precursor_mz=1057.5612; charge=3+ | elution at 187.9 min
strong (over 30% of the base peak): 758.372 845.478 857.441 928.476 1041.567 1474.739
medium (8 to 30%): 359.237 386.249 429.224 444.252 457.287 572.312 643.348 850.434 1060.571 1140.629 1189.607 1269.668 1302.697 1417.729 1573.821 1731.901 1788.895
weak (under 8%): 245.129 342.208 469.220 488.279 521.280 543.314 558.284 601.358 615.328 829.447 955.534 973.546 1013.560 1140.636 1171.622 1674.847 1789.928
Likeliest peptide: [+144.1021]-LGAADADVALVEIGGTVGDIESQPFLEAIR, 0.99
Chemical formula: C137[13C]3H228N35[15N]O47 | Precursor mass error: -0.3 ppm | Explained intensity: 87% | Bonds covered: 24 of 29 | Protein: CTP synthase (pyrG, B5EPM5) | Residues: 128-157 | Protein's organism: Acidithiobacillus ferrooxidans | Neutral mass: 3169.662 Da | Stretches of unproven order: L1-A3, P24-F25, A28-R30
Matched peaks:
ion	m/z
y3	359.237
y4	488.279
y5	601.358
y7	845.478
y8	973.546
y9	1060.571
y10	1189.607
y11	1302.697
y12	1417.729
y13	1474.739
y14	1573.821
y15	1674.847
y16	1731.901
y17	1788.895
b3	386.249
b4	457.287
b5	572.312
b6	643.348
b7	758.372
b8	857.441
b9	928.476
b10	1041.567
b11	1140.636
b12	1269.668
y3-NH3	342.208
y8-H2O	955.534
a8	829.447
a10	1013.560
int. PFLEA	558.284

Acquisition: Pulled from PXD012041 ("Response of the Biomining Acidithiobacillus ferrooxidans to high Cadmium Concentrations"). The sample comes from Acidithiobacillus ferrooxidans ATCC 53993. Sample conditions: strain: ATCC 53993; material: cells; itraq mix: control (114), adapted to 100 mM CdSO4 (115), 60 min shock in 75 mM CdSO4 (116). The peptides come from proteins digested with trypsin. Run on TripleTOF 5600.